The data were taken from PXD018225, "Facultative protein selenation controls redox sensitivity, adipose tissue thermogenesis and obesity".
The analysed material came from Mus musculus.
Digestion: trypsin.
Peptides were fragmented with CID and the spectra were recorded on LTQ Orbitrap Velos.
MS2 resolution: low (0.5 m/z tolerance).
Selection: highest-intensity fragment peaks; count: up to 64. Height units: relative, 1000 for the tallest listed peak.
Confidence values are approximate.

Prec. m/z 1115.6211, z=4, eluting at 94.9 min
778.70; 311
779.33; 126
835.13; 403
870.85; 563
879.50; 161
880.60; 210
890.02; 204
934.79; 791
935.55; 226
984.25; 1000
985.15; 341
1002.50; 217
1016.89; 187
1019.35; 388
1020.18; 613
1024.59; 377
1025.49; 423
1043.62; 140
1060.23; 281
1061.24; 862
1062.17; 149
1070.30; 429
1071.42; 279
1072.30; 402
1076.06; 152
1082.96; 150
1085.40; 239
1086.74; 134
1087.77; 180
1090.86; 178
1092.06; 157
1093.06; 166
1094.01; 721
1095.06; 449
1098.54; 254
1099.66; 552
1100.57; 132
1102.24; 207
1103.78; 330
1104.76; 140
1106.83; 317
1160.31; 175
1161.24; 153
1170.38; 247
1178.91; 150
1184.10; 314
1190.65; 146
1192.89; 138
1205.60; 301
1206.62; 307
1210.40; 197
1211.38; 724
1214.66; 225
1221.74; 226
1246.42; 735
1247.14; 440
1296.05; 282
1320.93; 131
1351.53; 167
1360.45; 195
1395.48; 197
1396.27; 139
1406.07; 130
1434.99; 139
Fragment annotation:
mz,ion
1247.14,y20++
1099.66,b6
778.70,b10++
835.13,b11++
934.79,b13++
984.25,b14++
1070.30,b16++
1170.38,b18++
1205.60,b19++
1100.57,b6 iso1
Best candidate: [TMT6plex]-QSK[TMT6plex]PVTTPEEIAQVATISAN[Deamidated]GDK[TMT6plex]DIGNIISDAMK[TMT6plex]
Conf.: 55%
Other possibilities: [TMT6plex]-QSK[TMT6plex]PVTTPEEIAQVATISANGDK[TMT6plex]DIGN[Deamidated]IISDAMK[TMT6plex] (confidence 25%)
The doubt is over which residue is modified.
Measured neutral mass: 4458.455 Da